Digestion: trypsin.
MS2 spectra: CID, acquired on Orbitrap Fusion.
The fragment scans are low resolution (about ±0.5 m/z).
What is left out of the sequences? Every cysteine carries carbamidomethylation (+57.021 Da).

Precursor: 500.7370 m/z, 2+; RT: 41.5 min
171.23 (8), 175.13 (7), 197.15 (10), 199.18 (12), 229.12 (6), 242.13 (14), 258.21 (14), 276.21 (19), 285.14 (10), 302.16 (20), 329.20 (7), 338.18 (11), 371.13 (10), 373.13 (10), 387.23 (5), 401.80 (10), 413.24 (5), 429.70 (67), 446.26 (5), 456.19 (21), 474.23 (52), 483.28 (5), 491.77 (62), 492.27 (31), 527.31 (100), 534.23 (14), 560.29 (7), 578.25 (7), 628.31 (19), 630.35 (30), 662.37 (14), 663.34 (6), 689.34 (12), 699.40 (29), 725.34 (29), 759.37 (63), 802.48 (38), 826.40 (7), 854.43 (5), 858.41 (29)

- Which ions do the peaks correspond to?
  429.70	y6²⁺
759.37	y5
491.77	prec-H2O²⁺
630.35	y4
858.41	y6
456.19	y7-H2O²⁺
242.13	b3
338.18	y2
371.13	b4
175.13	y1
826.40	b7
663.34	b6
483.28	y3-H2O

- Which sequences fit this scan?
  AAVEEYYR
Confidence in the match: 0.99
Lower-ranked matches: none in contention

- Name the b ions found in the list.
  b3, b4, b6 and b7.

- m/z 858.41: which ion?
  It is y6 at m/z 858.41: the last 6 residues (VEEYYR), charge 1+.

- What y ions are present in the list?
  y1, y2, y4, y5 and y6.

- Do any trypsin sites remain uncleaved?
  There are none.